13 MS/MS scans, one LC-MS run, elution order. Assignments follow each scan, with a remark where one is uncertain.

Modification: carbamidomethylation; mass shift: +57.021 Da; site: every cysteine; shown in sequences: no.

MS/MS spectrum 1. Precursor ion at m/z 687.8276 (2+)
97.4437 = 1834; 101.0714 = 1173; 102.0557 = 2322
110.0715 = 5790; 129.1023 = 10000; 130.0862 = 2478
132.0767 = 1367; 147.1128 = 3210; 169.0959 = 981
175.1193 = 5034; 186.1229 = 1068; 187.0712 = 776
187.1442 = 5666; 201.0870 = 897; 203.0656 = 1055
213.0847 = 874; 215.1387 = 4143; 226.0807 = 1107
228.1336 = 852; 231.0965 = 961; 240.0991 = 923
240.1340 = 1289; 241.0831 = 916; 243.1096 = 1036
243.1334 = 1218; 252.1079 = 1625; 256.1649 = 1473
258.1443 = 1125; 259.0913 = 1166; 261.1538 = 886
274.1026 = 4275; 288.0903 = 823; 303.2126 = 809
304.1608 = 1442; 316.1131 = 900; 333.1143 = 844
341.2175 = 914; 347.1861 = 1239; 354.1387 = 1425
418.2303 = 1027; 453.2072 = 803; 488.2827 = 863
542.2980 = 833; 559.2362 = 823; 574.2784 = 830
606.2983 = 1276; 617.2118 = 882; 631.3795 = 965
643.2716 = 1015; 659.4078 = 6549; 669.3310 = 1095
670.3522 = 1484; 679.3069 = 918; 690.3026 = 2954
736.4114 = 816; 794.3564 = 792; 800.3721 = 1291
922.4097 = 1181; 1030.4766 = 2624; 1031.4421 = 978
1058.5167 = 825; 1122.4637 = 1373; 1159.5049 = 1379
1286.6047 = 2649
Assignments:
  102.0557 Imm-E
  110.0715 Imm-H
  129.1023 y1-H2O
  130.0862 y1-NH3
  147.1128 y1
  187.1442 a2
  215.1387 b2
  252.1079 int(GHG)
  303.2126 y2
  574.2784 b5
  606.2983 y5
  800.3721 y7
  1030.4766 y9
  1159.5049 y10
Peptide candidates: {"TLETEGHGMDRK at M+1": "very high, 99%"}
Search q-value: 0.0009; Taxon: Mus musculus; Order taken from the database: T1-L2, T4-E5, G6-H7, G8-D10

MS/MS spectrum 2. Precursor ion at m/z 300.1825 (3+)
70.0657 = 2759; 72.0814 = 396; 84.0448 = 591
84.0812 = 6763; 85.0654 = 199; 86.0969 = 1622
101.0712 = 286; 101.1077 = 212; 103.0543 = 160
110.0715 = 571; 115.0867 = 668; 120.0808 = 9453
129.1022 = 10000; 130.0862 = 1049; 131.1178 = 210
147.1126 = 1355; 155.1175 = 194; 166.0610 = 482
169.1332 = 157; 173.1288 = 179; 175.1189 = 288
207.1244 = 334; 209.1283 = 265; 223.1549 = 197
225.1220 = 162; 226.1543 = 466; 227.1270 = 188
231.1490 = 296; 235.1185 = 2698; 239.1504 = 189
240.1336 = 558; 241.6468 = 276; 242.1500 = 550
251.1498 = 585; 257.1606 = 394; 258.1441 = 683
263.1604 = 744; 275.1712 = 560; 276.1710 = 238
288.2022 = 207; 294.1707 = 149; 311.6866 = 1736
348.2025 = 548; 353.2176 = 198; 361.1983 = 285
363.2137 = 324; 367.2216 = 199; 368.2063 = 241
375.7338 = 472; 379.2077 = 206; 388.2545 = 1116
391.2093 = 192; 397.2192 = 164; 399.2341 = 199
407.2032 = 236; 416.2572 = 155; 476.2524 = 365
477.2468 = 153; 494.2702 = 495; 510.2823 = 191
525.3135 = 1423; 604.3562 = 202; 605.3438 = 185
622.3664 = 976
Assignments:
  70.0657 Imm-P
  84.0448 Imm-Q-NH3
  84.0812 Imm-K-NH3
  86.0969 Imm-L/I
  101.0712 Imm-Q
  101.1077 Imm-K
  110.0715 Imm-H
  120.0808 Imm-F
  129.1022 y1-H2O
  130.0862 y1-NH3
  147.1126 y1
  207.1244 int(PH-CO)
  223.1549 int(HL-CO)
  226.1543 int(KP)
  235.1185 int(PH)
  242.1500 int(LQ)
  251.1498 int(HL)
  257.1606 y2-H2O
  258.1441 y2-NH3
  263.1604 y4^2
  275.1712 y2
  276.1710 b2
  294.1707 precursor-NH3^3
  311.6866 y5^2
  348.2025 int(PHL)
  363.2137 int(KPH)
  367.2216 y6-NH3^2
  375.7338 y6^2
  379.2077 int(HLQ)
  388.2545 y3
  510.2823 b4
  525.3135 y4
  622.3664 y5
Peptide candidates: {"FKPHLQK at M+1": "very high, 99%"}
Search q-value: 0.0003; Taxon: Mus musculus; Order taken from the database: none

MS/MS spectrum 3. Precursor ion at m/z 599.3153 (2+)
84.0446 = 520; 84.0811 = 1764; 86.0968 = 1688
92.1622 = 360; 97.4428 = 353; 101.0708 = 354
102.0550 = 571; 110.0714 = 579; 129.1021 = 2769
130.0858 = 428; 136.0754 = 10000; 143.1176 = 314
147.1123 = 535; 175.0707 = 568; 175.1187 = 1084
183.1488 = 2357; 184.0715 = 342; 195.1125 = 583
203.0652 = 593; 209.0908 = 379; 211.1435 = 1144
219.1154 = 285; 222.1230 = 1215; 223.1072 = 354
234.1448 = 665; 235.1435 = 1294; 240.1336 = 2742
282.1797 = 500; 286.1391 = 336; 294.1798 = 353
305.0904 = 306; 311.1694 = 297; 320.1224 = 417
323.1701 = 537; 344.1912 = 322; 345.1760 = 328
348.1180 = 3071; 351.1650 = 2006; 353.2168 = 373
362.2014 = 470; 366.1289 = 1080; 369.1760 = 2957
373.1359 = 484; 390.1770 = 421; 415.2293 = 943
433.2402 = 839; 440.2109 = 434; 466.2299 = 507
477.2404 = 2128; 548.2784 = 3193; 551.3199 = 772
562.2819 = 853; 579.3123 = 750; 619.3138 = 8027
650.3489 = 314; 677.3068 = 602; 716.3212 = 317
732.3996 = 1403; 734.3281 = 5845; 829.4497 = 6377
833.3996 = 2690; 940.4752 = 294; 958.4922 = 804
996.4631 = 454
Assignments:
  84.0446 a1
  84.0811 Imm-K-NH3
  86.0968 Imm-L/I
  102.0550 Imm-E
  175.1187 y1
  183.1488 int(PI-CO)
  211.1435 int(PI)
  222.1230 b2-H2O
  223.1072 b2-NH3
  240.1336 b2
  282.1797 int(PIA)
  351.1650 b3-H2O
  353.2168 int(PIAA)
  369.1760 b3
  415.2293 y8^2
  466.2299 b4
  477.2404 y4
  548.2784 y5
  551.3199 a5
  562.2819 b5-NH3
  579.3123 b5
  619.3138 y6
  650.3489 b6
  732.3996 y7
  829.4497 y8
  940.4752 y9-H2O
  958.4922 y9
Peptide candidates: {"E[Dehydrated]KEPIAASTNR": "high, 90%"}
Precursor error: +0.9 ppm; Taxon: Mus musculus; Order taken from the database: E1-K2, S8-N10

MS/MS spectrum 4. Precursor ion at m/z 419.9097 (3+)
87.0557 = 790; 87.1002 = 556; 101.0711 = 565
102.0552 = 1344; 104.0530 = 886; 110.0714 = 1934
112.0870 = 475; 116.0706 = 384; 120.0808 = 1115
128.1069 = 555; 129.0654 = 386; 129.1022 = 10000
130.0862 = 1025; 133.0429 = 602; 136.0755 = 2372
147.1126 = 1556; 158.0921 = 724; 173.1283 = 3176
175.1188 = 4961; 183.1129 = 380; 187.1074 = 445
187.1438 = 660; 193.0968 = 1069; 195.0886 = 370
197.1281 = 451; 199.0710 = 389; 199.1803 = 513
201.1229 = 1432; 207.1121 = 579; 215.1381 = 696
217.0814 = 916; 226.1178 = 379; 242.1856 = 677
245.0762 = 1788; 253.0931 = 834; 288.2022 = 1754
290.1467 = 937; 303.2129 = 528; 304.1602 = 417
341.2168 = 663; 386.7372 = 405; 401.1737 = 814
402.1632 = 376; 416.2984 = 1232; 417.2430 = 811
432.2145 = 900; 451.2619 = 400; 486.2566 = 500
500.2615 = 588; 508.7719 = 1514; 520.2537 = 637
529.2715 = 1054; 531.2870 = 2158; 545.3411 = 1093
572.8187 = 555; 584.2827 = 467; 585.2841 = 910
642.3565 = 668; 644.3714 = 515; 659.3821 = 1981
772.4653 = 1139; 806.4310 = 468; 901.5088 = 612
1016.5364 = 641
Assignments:
  87.0557 Imm-N
  102.0552 Imm-E
  112.0870 Imm-R-NH3
  129.1022 y1-H2O
  130.0862 y1-NH3
  147.1126 y1
  242.1856 b2
  303.2129 y2
  386.7372 y6^2
  416.2984 y3
  451.2619 y7^2
  486.2566 b4
  500.2615 y8-NH3^2
  508.7719 y8^2
  545.3411 y4
  572.8187 y9^2
  642.3565 y5-NH3
  659.3821 y5
  772.4653 y6
  901.5088 y7
  1016.5364 y8
Peptide candidates: {"LKN[Deamidated]ELNELRK": "very high, 99%"}
Precursor error: -1.3 ppm; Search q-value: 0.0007; Taxon: Mus musculus; Order taken from the database: none

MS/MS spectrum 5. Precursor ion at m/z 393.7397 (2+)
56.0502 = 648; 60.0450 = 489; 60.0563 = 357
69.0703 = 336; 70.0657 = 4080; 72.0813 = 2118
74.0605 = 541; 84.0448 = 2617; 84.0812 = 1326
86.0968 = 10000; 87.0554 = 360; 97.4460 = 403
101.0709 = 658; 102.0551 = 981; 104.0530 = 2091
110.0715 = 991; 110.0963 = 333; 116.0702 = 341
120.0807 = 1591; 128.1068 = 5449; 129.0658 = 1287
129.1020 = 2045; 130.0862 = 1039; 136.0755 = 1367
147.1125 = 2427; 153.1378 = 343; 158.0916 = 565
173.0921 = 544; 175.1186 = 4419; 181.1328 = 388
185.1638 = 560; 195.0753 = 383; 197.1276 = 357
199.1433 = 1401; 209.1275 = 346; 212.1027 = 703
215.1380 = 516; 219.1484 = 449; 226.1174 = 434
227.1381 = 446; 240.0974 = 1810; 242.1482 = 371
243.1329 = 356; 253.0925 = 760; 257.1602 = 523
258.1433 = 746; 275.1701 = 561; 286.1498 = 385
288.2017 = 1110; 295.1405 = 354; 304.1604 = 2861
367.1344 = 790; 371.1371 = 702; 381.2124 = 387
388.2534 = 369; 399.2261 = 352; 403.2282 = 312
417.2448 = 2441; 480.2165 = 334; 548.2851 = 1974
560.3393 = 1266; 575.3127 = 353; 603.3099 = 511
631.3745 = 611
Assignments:
  74.0605 Imm-T
  84.0448 Imm-Q-NH3
  84.0812 Imm-K-NH3
  86.0968 Imm-L/I
  101.0709 Imm-Q
  128.1068 a1
  129.1020 y1-H2O
  130.0862 y1-NH3
  147.1125 y1
  199.1433 a2
  209.1275 b2-H2O
  227.1381 b2
  257.1602 y2-H2O
  258.1433 y2-NH3
  275.1701 y2
  381.2124 b4-H2O
  388.2534 y3
  399.2261 b4
  560.3393 y5
  631.3745 y6
Peptide candidates: {"[Acetyl]-LATALQK": "moderate, 75%"}

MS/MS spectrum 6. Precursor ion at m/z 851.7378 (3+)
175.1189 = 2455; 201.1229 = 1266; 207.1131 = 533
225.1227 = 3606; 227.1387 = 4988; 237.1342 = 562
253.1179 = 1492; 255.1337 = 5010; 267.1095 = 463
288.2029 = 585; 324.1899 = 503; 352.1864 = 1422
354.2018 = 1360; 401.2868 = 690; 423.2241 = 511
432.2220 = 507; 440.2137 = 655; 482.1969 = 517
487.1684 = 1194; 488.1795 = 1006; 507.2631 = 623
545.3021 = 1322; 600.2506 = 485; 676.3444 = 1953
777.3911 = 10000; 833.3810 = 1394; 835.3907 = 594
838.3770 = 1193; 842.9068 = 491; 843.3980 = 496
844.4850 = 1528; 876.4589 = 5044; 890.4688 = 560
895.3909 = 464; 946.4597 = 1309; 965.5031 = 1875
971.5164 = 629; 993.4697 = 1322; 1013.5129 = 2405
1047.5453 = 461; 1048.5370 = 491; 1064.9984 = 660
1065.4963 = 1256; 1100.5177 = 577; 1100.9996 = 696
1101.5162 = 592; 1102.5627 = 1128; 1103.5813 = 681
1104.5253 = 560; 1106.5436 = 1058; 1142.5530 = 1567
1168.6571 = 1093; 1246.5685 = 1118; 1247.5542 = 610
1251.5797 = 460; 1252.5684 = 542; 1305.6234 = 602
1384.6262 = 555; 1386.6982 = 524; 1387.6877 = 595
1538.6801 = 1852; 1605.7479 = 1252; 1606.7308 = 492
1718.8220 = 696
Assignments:
  175.1189 y1
  201.1229 int(VT)
  227.1387 a2
  237.1342 int(HV)
  255.1337 b2
  267.1095 int(HE)
  354.2018 b3
  432.2220 y3
  507.2631 y8^2
  545.3021 y4
  676.3444 y5
  777.3911 y6
  835.3907 b8
  876.4589 y7
  1013.5129 y8
  1064.9984 y18^2
  1065.4963 y18^2 isotope
  1100.5177 y19^2
  1142.5530 y9
  1305.6234 y10
  1605.7479 y13
  1718.8220 y14
Peptide candidates: {"[Delta:H(2)C(2)]-EVVAGSHELGQDYEHVTMLQER": "high, 90%"}
Precursor error: -1.9 ppm; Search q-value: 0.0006; Taxon: Mus musculus; Order taken from the database: E1-V2, G5-E8, G10-D12, Q20-E21

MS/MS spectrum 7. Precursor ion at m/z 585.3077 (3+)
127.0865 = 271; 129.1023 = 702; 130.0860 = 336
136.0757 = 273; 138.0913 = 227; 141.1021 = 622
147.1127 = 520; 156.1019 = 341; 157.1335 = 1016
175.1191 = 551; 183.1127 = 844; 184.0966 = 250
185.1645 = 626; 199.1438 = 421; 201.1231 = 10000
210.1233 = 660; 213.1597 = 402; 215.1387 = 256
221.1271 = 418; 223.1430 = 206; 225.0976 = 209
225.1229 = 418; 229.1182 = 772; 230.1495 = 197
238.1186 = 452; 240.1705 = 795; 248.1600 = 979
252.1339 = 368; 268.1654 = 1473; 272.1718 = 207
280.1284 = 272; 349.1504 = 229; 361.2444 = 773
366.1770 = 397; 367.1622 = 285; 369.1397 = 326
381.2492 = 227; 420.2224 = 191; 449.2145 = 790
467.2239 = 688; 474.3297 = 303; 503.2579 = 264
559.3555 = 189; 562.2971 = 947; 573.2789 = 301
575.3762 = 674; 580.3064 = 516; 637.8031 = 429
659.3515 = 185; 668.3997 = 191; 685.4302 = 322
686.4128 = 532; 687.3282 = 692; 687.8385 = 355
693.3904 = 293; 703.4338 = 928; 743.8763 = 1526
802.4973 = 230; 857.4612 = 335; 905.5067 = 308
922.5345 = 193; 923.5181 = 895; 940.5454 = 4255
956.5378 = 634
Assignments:
  175.1191 y1
  240.1705 a2
  252.1339 y4^2
  268.1654 b2
  381.2492 b3
  503.2579 y4
  573.2789 y9^2
  637.8031 y10^2
  659.3515 y5
  687.3282 y11^2
  743.8763 y12^2
Peptide candidates: {"[Delta:H(2)C(2)]-IQLVEEELDRAQER": "high, 85%"}
Precursor error: +0.4 ppm; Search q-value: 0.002; Order taken from the database: I1-Q2, E6-D9, A11-E13

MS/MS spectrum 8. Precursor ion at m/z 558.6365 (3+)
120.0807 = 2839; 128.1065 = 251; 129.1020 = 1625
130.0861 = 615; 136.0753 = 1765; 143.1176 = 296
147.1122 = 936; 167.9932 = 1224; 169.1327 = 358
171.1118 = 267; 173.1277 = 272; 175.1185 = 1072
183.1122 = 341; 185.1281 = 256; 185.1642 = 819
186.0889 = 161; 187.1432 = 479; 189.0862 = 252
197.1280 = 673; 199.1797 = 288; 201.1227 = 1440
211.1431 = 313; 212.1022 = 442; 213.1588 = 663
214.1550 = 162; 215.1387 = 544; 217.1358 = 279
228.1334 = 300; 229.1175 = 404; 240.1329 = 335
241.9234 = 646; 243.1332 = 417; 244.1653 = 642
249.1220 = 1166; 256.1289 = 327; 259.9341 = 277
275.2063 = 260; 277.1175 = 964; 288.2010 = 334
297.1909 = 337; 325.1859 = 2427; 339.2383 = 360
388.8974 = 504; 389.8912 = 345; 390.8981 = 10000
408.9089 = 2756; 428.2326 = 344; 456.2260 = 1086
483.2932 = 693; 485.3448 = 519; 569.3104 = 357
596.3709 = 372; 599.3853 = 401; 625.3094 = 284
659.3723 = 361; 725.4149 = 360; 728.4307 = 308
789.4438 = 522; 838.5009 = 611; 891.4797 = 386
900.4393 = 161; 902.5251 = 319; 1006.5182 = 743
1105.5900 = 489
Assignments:
  129.1020 y1-H2O
  130.0861 y1-NH3
  136.0753 Imm-Y
  147.1122 y1
  169.1327 a2
  197.1280 b2
  275.2063 y2
  297.1909 a3
  325.1859 b3
  339.2383 int(PLK)
  428.2326 a4
  456.2260 b4
  485.3448 y4
  569.3104 b5
  599.3853 y5
  728.4307 y6
  1006.5182 y8
  1105.5900 y9
Peptide candidates: {"[Delta:H(2)C(2)]-LGQMIVDYENPLKK": "high, 90%"}
Precursor error: +1.1 ppm; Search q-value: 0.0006; Taxon: Mus musculus; Order taken from the database: L1-G2, D7-Y8, P11-L12

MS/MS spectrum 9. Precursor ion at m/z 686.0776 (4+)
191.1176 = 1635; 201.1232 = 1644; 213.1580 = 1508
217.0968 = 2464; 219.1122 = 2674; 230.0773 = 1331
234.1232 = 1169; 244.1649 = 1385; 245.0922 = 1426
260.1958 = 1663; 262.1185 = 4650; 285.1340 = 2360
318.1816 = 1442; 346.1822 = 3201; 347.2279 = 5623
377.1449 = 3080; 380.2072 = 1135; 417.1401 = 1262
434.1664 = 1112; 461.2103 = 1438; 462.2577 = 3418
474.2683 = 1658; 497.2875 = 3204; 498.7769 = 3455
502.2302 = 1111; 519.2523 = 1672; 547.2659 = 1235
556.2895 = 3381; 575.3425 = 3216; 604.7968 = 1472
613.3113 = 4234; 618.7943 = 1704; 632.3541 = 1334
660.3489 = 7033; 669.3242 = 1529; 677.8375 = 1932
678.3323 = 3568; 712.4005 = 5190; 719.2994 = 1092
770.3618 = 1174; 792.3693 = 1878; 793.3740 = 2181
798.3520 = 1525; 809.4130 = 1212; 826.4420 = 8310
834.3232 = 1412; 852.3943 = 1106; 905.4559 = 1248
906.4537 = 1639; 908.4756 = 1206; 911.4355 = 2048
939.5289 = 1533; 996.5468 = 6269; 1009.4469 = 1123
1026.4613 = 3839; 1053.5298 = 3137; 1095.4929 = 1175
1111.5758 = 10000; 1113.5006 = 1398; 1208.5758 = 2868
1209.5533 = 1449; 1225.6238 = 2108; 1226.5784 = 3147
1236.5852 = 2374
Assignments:
  285.1340 b2
  346.1822 y3
  380.2072 b3-H2O
  461.2103 y4
  497.2875 b4
  632.3541 a5
  660.3489 b5
  719.2994 y6
  834.3232 y7
Peptide candidates: {"HFIVYPPESAIQFSYKDEEN[Deamidated]GNR": "high, 85%"}
Precursor error: +1.6 ppm; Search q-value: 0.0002; Taxon: Mus musculus; Order taken from the database: H1-F2, I3-V4, P6-K16, G21-R23

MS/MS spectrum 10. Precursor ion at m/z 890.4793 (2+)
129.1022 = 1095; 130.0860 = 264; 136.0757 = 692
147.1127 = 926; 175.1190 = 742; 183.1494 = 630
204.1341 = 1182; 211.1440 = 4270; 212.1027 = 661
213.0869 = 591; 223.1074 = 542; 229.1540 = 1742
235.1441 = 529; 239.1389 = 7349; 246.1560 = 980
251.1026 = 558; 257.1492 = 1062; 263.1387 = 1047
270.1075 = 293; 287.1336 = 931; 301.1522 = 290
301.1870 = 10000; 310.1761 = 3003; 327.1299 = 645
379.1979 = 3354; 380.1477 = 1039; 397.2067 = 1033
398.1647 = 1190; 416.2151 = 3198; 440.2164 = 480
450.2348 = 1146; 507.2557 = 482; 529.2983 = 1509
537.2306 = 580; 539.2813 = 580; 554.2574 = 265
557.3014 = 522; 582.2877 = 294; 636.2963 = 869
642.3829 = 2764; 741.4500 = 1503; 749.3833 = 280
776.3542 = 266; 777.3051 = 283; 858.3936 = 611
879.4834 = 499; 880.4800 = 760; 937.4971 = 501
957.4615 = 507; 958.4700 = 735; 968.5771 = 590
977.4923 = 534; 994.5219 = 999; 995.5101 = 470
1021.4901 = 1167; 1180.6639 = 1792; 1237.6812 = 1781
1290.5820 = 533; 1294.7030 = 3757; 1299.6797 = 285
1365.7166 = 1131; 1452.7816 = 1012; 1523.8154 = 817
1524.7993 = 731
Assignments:
  129.1022 y1-H2O
  130.0860 y1-NH3
  147.1127 y1
  204.1341 y2
  212.1027 int(GGP)
  213.0869 int(PD)
  229.1540 a2
  239.1389 b2-H2O
  257.1492 b2
  270.1075 int(GPD)
  287.1336 int(ASAG)
  301.1870 y3
  310.1761 b3-H2O
  327.1299 int(PDN)
  397.2067 b4-H2O
  416.2151 y4
  440.2164 int(PDNL)
  529.2983 y5
  539.2813 int(PDNLV)
  582.2877 b7-H2O
  642.3829 y6
  741.4500 y7
  968.5771 y9
  1021.4901 b11-H2O
  1180.6639 y11
  1237.6812 y12
  1294.7030 y13
  1452.7816 y15
  1523.8154 y16
Peptide candidates: {"[Acetyl]-TLASAGGPDNLVLLDPGK": "moderate, 75%"}

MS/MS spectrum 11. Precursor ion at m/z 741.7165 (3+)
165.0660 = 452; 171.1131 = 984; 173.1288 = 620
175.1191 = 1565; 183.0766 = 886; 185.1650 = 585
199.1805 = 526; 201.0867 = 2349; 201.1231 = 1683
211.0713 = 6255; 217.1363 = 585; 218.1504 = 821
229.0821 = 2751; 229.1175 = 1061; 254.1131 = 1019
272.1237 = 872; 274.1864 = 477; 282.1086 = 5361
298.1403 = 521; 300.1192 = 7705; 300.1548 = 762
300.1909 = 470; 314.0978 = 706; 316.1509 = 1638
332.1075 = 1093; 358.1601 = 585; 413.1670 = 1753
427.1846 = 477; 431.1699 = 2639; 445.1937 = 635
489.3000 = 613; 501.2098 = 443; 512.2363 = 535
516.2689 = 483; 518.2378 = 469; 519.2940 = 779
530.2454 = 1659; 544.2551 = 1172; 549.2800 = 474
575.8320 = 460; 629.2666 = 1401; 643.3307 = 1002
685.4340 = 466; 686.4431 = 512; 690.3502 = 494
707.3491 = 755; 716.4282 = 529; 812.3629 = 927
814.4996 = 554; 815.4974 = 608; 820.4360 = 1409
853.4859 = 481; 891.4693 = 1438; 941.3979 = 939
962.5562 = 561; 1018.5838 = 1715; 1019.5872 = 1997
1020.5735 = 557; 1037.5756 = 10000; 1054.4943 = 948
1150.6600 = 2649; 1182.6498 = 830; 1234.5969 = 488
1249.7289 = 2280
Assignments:
  201.0867 a2
  201.1231 y2-NH3
  211.0713 b2-H2O
  218.1504 y2
  229.0821 b2
  229.1175 int(ID)
  272.1237 a3
  282.1086 b3-H2O
  298.1403 int(DTV-H2O)
  300.1192 b3
  300.1909 int(TVV)
  314.0978 int(DDT-H2O)
  316.1509 int(DTV)
  332.1075 int(DDT)
  445.1937 int(IDDT)
  489.3000 y5
  519.2940 y10^2
  549.2800 int(PSHQV)
  575.8320 y11^2
  716.4282 y7
  853.4859 y8
  1037.5756 y10
  1150.6600 y11
  1249.7289 y12
Peptide candidates: {"[Delta:H(2)C(2)]-DSAMIDDTVVIPSHQVSALAK": "low, 40%"}

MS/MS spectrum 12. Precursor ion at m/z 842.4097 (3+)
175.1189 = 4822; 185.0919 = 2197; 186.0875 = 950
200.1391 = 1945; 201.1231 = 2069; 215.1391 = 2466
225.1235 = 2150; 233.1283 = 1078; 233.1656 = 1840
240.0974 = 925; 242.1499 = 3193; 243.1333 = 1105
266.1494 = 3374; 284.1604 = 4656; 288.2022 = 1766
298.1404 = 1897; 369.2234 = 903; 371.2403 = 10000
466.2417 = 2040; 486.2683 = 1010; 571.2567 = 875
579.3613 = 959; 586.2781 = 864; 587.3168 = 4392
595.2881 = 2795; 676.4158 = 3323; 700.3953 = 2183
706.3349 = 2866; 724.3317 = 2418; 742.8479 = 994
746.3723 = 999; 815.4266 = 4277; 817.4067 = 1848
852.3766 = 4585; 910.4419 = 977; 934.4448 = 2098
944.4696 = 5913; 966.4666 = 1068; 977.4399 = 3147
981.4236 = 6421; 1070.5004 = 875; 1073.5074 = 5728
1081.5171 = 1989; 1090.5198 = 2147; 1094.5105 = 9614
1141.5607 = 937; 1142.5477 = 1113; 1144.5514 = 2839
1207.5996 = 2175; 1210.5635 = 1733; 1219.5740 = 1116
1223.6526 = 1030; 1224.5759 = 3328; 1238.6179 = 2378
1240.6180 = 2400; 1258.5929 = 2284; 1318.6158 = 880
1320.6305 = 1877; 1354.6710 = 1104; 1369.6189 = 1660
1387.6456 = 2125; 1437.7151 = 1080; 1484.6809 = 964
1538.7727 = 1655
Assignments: none made
Peptide candidates: unidentified

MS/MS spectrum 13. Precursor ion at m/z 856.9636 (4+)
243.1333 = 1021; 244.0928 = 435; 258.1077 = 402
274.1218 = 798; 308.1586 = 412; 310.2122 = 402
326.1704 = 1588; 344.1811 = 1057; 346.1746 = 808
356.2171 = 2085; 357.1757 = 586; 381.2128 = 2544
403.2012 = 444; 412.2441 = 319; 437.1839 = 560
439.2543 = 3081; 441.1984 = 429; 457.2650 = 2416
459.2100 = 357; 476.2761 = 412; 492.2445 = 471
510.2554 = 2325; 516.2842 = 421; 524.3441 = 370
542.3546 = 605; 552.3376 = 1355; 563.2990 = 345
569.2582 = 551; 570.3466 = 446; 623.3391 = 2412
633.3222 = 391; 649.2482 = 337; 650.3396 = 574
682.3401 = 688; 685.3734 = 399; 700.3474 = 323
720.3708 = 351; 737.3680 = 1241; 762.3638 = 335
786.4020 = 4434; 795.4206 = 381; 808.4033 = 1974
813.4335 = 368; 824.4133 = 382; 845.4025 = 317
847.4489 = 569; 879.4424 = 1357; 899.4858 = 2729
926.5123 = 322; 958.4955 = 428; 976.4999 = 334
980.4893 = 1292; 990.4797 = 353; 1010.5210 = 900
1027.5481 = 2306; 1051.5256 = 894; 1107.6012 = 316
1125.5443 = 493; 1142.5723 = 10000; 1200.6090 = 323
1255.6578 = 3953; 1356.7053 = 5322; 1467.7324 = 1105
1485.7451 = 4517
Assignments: none made
Peptide candidates: none found

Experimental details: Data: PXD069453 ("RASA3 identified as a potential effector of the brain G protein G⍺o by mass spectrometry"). Source organism: Mus musculus. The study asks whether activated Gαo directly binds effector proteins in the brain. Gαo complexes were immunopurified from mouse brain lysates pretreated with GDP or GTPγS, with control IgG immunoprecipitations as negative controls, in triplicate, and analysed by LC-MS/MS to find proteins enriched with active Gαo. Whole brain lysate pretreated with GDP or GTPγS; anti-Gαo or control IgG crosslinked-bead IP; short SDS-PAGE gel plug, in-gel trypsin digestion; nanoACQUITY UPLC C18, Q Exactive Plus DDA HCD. Conditions of this sample: material: whole brain lysate immunoprecipitate; treatment: anti-Gαo IP, GTPγS; dose: 100 µM nucleotide; extract: gel plug in-gel tryptic digest. Peptides were produced with trypsin as the protease. The peptide ions were fragmented by HCD; the mass spectrometer was Q Exactive Plus.